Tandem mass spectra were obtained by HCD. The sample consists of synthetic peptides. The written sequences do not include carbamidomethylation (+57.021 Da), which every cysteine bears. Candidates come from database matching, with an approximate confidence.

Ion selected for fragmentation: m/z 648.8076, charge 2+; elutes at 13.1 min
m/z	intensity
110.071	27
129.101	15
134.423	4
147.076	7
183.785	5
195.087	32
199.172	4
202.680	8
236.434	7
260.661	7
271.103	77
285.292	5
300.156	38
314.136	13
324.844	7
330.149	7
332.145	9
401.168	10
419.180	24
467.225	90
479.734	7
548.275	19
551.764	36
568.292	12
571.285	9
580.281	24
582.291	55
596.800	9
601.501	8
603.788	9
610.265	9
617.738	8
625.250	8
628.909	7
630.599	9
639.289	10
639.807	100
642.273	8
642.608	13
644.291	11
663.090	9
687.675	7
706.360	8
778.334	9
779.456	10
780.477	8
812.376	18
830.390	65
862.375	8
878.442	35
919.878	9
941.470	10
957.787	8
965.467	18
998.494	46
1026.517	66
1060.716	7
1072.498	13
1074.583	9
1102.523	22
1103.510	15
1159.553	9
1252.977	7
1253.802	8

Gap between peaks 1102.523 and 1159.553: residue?
The residue mass of glycine (G) is 57.021, which matches the gap of 57.030.

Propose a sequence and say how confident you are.
- HGHSPQSVPVHD (0.99)

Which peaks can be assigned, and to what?
639.81 precursor-H2O++ | 467.23 y4 | 271.10 y2 | 1026.52 b10 | 830.39 b8 | 582.29 b11++ | 551.76 y10++ | 878.44 y8 | 195.09 b2 | 110.07 immonium H | 419.18 b4 | 580.28 y11++ | 1102.52 y10 | 548.28 y5-H2O | 812.38 b8-H2O | 965.47 y9 | 314.14 b3-H2O | 644.29 b6 | 401.17 b4-H2O | 1159.55 y11 | 332.15 b3